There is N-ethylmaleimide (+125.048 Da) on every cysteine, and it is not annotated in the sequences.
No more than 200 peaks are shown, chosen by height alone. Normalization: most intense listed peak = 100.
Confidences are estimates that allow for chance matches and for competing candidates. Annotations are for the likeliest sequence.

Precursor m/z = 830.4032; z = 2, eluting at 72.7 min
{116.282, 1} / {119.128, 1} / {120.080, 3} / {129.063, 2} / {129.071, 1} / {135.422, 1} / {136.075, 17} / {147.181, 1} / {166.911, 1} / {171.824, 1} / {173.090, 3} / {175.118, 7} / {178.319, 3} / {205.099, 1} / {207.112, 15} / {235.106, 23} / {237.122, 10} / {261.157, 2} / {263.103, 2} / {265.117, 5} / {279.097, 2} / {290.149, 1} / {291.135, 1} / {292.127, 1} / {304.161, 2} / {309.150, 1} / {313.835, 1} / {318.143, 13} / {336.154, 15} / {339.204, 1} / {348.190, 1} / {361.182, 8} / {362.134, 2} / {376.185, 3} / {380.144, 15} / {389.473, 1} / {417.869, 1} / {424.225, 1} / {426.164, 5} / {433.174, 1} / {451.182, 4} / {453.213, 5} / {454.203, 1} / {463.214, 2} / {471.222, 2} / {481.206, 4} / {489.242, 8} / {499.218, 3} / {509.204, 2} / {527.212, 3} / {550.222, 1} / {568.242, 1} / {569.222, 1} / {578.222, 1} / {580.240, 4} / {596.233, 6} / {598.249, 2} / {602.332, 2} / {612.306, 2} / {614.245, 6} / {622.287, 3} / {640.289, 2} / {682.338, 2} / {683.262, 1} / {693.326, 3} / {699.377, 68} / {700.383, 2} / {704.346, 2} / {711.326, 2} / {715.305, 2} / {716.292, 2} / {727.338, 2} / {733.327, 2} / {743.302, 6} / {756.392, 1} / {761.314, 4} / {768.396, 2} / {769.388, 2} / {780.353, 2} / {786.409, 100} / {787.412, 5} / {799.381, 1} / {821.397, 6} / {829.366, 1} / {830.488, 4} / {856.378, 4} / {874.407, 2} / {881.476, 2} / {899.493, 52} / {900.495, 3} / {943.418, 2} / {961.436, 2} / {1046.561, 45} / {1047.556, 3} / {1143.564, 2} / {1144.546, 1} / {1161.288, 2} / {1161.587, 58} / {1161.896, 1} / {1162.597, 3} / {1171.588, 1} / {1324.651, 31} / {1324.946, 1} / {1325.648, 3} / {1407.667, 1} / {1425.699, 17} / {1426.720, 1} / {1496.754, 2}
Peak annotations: 786.409 = y7+; 699.377 = y6+; 1161.587 = y10+; 899.493 = y8+; 1046.561 = y9+; 1324.651 = y11+; 235.106 = b2+; 136.075 = Y immonium; 1425.699 = y12+; 207.112 = a2+; 380.144 = internal TYD; 336.154 = b3+; 318.143 = b3-H2O+; 237.122 = internal TY-CO; 361.182 = y3+; 489.242 = y4+; 175.118 = y1+; 821.397 = prec-H2O++; 743.302 = b6-H2O+; 596.233 = b5-H2O+; 614.245 = b5+; 426.164 = internal YDF; 787.412 = y7+ iso1; 265.117 = internal TY; 481.206 = b4-H2O+; 856.378 = b7-H2O+; 451.182 = internal ATYD; 761.314 = b6+; 1047.556 = y9+ iso1; 1162.597 = y10+ iso1; 900.495 = y8+ iso1; 499.218 = b4+; 527.212 = internal TYDF; 173.090 = internal AT; 1325.648 = y11+ iso1; 120.080 = F immonium; 376.185 = internal DFL; 961.436 = b8+; 279.097 = internal YD; 943.418 = b8-H2O+; 700.383 = y6+ iso1; 471.222 = a4+; 704.346 = y12-H2O++; 362.134 = internal TYD-H2O; 769.388 = y7-NH3+; 263.103 = internal DF; 881.476 = y8-H2O+; 261.157 = internal FL; 768.396 = y7-H2O+; 304.161 = y2+; 339.204 = internal PIQ; 348.190 = internal FLS
Best candidate: YATYDFLSPIQGER
Estimated confidence: high
Molecular formula: C76H110N18O24
Calculated monoisotopic mass: 1658.7940 Da
Precursor error: -1.3 ppm
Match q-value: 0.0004
Stretches of unproven order: Y1-A2, P9-I10

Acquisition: Organisms in this study: Yarrowia lipolytica and Rhodotorula toruloides. Proteolytic enzyme: trypsin. These are HCD spectra.